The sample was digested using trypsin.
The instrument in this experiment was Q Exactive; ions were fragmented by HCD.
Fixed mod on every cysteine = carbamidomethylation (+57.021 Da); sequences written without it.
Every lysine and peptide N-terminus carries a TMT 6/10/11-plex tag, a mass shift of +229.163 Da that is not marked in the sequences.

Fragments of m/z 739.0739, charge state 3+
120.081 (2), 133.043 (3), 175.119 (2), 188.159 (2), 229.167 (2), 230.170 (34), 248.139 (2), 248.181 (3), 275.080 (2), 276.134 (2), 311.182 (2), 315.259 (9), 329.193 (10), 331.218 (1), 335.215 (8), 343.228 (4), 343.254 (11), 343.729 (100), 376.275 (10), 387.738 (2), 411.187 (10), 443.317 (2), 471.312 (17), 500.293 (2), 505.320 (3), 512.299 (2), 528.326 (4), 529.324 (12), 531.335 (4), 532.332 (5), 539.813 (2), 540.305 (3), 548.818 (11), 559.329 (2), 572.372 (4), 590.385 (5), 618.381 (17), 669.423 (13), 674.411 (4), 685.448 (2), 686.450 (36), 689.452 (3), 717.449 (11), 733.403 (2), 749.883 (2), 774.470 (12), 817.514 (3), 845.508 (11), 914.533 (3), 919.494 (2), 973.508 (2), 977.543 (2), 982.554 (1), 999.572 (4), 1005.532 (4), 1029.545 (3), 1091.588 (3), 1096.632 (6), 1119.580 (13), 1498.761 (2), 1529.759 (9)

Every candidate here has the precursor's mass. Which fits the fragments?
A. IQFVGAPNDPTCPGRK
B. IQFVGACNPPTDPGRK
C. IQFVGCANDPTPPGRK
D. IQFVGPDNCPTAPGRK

Answer: B
The b and y ions that match come to 12 for A, 18 for B, 15 for C and 11 for D.

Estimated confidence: very high, 99%
Identified fragments: {"y1": 376.275, "y4": 686.450, "y4²⁺": 343.729, "y7": 999.572, "y7²⁺": 500.293, "y8": 1096.632, "y8²⁺": 548.818, "y12": 1498.761, "y12²⁺": 749.883, "b1": 343.254, "b2": 471.312, "b3": 618.381, "b4": 717.449, "b5": 774.470, "b6": 845.508, "b7": 1005.532, "b8": 1119.580, "b12": 1529.759, "y3-NH3": 572.372, "y4-NH3": 669.423, "y4-NH3²⁺": 335.215, "y7-NH3": 982.554, "y8-H2O²⁺": 539.813, "y8-NH3²⁺": 540.305, "a1": 315.259, "a2": 443.317, "a3": 590.385, "a4": 689.452, "a6": 817.514, "a7": 977.543, "a8": 1091.588, "precursor-NH3³⁺": 733.403, "internal QF-CO": 248.139, "internal CN": 275.080, "internal QF": 276.134, "internal PGR": 311.182, "internal PPTD": 411.187, "F immonium": 120.081, "C(cam) immonium": 133.043, "tag ion": 230.170}